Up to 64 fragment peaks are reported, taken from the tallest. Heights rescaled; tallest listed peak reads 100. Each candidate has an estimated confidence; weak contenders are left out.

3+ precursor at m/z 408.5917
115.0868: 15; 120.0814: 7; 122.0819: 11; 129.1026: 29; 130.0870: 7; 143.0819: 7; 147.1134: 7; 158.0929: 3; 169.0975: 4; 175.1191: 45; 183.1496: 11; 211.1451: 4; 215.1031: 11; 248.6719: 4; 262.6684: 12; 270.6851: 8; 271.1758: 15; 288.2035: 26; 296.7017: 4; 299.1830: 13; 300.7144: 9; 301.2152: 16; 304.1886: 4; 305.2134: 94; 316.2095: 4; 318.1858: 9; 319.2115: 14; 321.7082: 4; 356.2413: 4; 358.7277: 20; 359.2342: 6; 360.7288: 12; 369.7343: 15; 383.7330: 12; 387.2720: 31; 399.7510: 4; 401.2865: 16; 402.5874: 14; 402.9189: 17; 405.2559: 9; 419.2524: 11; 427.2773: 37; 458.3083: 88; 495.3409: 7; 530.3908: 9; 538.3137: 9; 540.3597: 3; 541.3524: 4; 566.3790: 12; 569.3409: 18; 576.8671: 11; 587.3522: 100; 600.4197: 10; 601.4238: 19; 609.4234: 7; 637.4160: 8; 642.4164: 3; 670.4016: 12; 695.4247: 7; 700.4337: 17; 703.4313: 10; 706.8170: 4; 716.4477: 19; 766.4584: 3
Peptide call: (+43.01)-VRKPLEAVLR
Confidence: confident
Chemical formula: C54H98N18O14 | Backbone bonds with an ion: 9 of 9 | Protein: Metastasis-associated protein MTA1 (MTA1, Q13330) | Residues: 530-539 | Organism: Homo sapiens | Neutral mass: 1222.753 Da
Annotated peaks:
y(5) 587.3522
y(4) 458.3083
y(1) 175.1191
b(3) 427.2773
y(3) 387.2720
y(2) 288.2035
y(5)-H2O 569.3409
prec-NH3(3+) 402.9189
y(6) 700.4337
a(1) 115.0868
y(2)-NH3 271.1758
b(5)(2+) 319.2115
prec-H2O(3+) 402.5874
b(2) 299.1830
b(6)(2+) 383.7330
b(4)(2+) 262.6684
int. PL-CO 183.1496
b(7)(2+) 419.2524
b(5) 637.4160
b(1) 143.0819
int. RKPL 495.3409
a(5) 609.4234
int. PL 211.1451
y(1)-NH3 158.0929
b(6) 766.4584

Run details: Sampled organism(s): Homo sapiens. MS2 fragmentation method: HCD.